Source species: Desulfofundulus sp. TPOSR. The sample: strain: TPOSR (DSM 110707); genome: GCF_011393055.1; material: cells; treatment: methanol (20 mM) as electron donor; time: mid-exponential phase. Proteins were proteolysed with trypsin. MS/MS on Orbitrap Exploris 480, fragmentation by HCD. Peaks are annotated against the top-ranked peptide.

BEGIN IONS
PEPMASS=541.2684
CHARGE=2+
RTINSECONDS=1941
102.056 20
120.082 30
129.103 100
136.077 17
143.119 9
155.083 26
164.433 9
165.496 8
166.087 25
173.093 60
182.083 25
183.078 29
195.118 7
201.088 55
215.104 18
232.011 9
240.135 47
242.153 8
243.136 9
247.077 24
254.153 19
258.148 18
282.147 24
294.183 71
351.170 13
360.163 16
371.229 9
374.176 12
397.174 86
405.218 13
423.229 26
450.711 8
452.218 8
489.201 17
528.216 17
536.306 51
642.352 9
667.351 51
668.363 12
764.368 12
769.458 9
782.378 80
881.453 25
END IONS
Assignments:
166.087 y(1)
294.183 y(2)
423.229 y(3)
536.306 y(4)
667.351 y(5)
782.378 y(6)
881.453 y(7)
201.088 b(2)
405.218 y(3)-H2O
764.368 y(6)-H2O
183.078 b(2)-H2O
282.147 b(3)-H2O
397.174 b(4)-H2O
528.216 b(5)-H2O
102.056 a(1)
173.093 a(2)
215.104 internal-VD
240.135 internal-EK-H2O
243.136 internal-LE
247.077 internal-DM
258.148 internal-EK
360.163 internal-DML
371.229 internal-LEK
374.176 internal-MLE
489.201 internal-DMLE
120.082 imm. F
Peptide: EAVDMLEKF
Confidence: firm
Competing matches: n/a
Elemental formula: C48H76N10O16S
Theoretical neutral mass: 1080.5161 Da
Bond coverage: 7 of 8
From protein: N5-carboxyaminoimidazole ribonucleotide mutase (purE, A0A1M6IVV6)
Protein positions: 21-29
Precursor neutral mass: 1080.522 Da
Residues the ladder does not order: E1-A2